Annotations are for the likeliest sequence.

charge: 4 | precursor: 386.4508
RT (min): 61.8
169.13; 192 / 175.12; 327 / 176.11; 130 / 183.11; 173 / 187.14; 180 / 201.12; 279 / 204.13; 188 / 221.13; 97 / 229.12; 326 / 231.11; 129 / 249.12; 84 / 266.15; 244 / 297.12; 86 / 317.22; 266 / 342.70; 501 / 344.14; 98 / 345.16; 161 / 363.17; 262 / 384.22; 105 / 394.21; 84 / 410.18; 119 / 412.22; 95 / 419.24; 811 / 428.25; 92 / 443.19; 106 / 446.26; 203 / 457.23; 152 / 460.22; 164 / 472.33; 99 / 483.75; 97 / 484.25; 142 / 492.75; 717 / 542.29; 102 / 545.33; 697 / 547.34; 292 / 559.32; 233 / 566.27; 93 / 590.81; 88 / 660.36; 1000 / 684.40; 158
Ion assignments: {"175.12": "y1+ +R", "419.24": "y3+ +PF", "547.34": "y4+ +K", "684.40": "y5+ +H", "342.70": "y5++", "457.23": "y7++ +ND", "492.75": "y8++ +A", "542.29": "y9++ +V", "590.81": "y10++ +P", "394.21": "y10+++", "249.12": "b2+ +FT", "363.17": "b3+ +N", "460.22": "b4+ +P", "483.75": "y8-H2O++", "484.25": "y8-NH3++", "231.11": "b2-H2O+", "345.16": "b3-H2O+", "443.19": "b4-NH3+", "221.13": "a2+", "412.22": "TNPV internal"}
Top hit: FTNPVANDHKPFR (99%)
Chemical formula: C70H103N21O19
Precursor mass error: +0.1 ppm
Bond coverage: 9 of 12
Protein match: Porin (aq_1862, O67714)
Position in protein: 154-166
Species: Aquifex aeolicus
Peptide ends: one end was not made by the enzyme

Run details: Sampled organism(s): Aquifex aeolicus. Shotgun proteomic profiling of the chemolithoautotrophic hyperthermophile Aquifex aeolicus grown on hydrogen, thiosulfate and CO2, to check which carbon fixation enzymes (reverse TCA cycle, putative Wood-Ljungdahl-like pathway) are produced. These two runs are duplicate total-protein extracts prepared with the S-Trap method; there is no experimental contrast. The sample: strain: VF5; material: cells; medium: SME mineral medium with thiosulfate under H2/CO2; time: late exponential phase; extract: total protein extract (5% SDS), S-Trap digestion. Proteolytic enzyme: trypsin. Fragment spectra were generated by HCD and measured on Q Exactive.